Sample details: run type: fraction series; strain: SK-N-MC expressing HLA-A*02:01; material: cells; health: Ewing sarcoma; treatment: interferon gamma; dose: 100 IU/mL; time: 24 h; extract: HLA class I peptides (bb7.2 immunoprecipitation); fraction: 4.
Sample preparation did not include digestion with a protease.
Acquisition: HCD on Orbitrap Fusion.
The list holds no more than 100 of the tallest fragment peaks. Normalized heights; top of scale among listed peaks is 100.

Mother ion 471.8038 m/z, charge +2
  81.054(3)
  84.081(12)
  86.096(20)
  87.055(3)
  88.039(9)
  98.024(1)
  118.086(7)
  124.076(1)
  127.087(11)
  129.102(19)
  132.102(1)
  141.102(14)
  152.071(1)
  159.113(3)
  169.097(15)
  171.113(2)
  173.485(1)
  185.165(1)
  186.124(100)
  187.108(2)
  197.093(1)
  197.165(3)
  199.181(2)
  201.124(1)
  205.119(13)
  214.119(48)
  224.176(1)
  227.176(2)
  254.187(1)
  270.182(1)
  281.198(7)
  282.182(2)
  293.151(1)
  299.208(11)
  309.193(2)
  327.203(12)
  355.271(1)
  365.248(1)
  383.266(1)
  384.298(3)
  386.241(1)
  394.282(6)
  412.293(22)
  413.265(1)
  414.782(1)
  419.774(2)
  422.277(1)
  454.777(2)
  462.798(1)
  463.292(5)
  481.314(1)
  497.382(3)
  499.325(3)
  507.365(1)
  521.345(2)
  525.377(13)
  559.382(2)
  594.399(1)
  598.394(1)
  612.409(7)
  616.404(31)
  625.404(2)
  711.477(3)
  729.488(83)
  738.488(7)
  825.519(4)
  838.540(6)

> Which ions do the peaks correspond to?
118.09 -> y1 +V, 205.12 -> y2 +S, 559.38 -> y5 +KLL, 616.40 -> y6 +G, 729.49 -> y7 +L, 365.25 -> y7^2+, 414.78 -> y8^2+ +V, 214.12 -> b2 +NV, 327.20 -> b3 +L, 625.40 -> b6 +GKL, 738.49 -> b7 +L, 825.52 -> b8 +S, 413.27 -> b8^2+, 187.11 -> y2-H2O, 598.39 -> y6-H2O, 711.48 -> y7-H2O, 197.09 -> b2-NH3, 309.19 -> b3-H2O, 87.06 -> a1, 186.12 -> a2, 299.21 -> a3, 462.80 -> p-H2O^2+, 463.29 -> p-NH3^2+, 171.11 -> internal LG, 199.18 -> internal LL-CO, 201.12 -> internal LS, 227.18 -> internal LL, 270.18 -> internal VLG, 355.27 -> internal KLL, 412.29 -> internal LGKL, 84.08 -> imm K-NH3, 86.10 -> imm L/I

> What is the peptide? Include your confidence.
NVLGKLLSV
Probability: 99%

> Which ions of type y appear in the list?
y1, y2, y5, y6, y7 and y8.

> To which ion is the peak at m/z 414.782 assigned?
m/z 414.782 is labelled y8^2+, which refers to the last 8 residues (VLGKLLSV), charge 2+.

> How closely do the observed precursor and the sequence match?
We calculate m/z 471.8028, so the error is +2.2 ppm.